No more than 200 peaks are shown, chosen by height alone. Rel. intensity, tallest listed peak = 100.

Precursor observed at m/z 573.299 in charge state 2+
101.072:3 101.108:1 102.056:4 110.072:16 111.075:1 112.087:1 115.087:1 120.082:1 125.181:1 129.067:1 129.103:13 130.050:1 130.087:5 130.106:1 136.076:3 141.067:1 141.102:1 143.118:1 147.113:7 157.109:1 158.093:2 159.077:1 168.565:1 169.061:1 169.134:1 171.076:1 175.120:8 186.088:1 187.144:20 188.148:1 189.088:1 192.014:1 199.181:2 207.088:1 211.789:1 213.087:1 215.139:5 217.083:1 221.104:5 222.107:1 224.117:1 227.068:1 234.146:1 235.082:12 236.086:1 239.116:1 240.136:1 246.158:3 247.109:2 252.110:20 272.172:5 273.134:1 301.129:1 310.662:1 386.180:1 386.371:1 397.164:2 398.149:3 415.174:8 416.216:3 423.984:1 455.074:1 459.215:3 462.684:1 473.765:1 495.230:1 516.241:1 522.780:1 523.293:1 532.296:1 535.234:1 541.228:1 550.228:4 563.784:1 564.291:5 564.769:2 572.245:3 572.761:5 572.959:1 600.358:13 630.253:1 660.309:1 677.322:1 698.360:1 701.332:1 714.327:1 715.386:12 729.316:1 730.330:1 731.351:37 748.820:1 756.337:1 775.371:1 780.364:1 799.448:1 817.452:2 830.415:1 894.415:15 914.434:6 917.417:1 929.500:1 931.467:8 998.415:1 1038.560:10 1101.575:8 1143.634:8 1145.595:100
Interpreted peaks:
mz,ion
112.087,Imm-R-NH3
157.109,y1-H2O
158.093,y1-NH3
175.120,y1
187.144,a2
188.148,a2 iso1
215.139,b2
272.172,y2
522.780,y9++
564.291,precursor-H2O++
600.358,y5
698.360,y6-NH3
715.386,y6
830.415,y7
914.434,y8-NH3
931.467,y8
1145.595,precursor
Top hit: TLTDDTARPR
Reliability: very strong
Lower-ranked matches: none found
Modified residues: none; Calculated mass: 1144.5836 Da; Backbone bonds with an ion: 7 of 9; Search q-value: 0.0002; Species: Trypanosoma brucei; Residues the ladder does not order: T6-R8

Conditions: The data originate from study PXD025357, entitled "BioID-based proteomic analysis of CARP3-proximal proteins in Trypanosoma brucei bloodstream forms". Sample source (organism): Trypanosoma brucei. The sample: material: cells; time: bloodstream form. The enzyme used for digestion was trypsin. Instrument | Q Exactive. The software merged each recognised isotope cluster into one peak at charge 1.